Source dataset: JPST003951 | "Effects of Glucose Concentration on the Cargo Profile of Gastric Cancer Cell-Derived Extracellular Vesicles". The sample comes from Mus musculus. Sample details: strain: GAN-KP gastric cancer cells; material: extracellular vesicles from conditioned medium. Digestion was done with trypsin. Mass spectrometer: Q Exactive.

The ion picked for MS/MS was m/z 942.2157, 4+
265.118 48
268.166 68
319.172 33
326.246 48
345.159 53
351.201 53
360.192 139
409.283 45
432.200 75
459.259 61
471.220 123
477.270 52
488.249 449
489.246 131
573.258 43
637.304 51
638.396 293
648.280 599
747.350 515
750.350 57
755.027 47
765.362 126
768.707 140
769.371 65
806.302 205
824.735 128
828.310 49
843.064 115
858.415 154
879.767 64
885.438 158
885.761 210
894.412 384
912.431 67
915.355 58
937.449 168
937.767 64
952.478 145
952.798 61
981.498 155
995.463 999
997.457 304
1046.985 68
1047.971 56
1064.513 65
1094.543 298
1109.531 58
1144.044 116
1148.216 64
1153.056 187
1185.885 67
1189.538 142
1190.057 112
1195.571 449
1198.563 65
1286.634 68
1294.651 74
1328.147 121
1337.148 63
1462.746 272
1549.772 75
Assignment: LVLTYVKEEGEKPDFC[+57.0215]NGHSPAVTVTFVC[+57.0215]PSER
Confidence in the match: fairly confident
Also possible: none found
Precursor mass error: +4.2 ppm
Intensity explained: 54%
Species: Mus musculus
Precursor neutral mass: 3764.834 Da
Residues the ladder does not order: L1-L3, T4-H19, P21-A22, P30-R33
Explained peaks:
265.118 48 int(TY)
268.166 68 int(PAV)
319.172 33 ?
326.246 48 b3
345.159 53 ?
351.201 53 ?
360.192 139 ?
409.283 45 b4-18
432.200 75 ?
459.259 61 ?
471.220 123 y4-17
477.270 52 int(VLTY)
488.249 449 y4
489.246 131 ?
573.258 43 ?
637.304 51 ?
638.396 293 ?
648.280 599 y5
747.350 515 y6
750.350 57 ?
755.027 47 ?
765.362 126 ?
768.707 140 b20^3
769.371 65 ?
806.302 205 ?
824.735 128 b22^3
828.310 49 ?
843.064 115 ?
858.415 154 ?
879.767 64 ?
885.438 158 ?
885.761 210 ?
894.412 384 y7
912.431 67 ?
915.355 58 ?
937.449 168 ?
937.767 64 ?
952.478 145 ?
952.798 61 ?
981.498 155 ?
995.463 999 y8
997.457 304 ?
1046.985 68 ?
1047.971 56 ?
1064.513 65 ?
1094.543 298 y9
1109.531 58 ?
1144.044 116 b20-17^2
1148.216 64 ?
1153.056 187 ?
1185.885 67 ?
1189.538 142 ?
1190.057 112 ?
1195.571 449 y10
1198.563 65 ?
1286.634 68 ?
1294.651 74 y11
1328.147 121 b24-17^2
1337.148 63 ?
1462.746 272 y13
1549.772 75 y14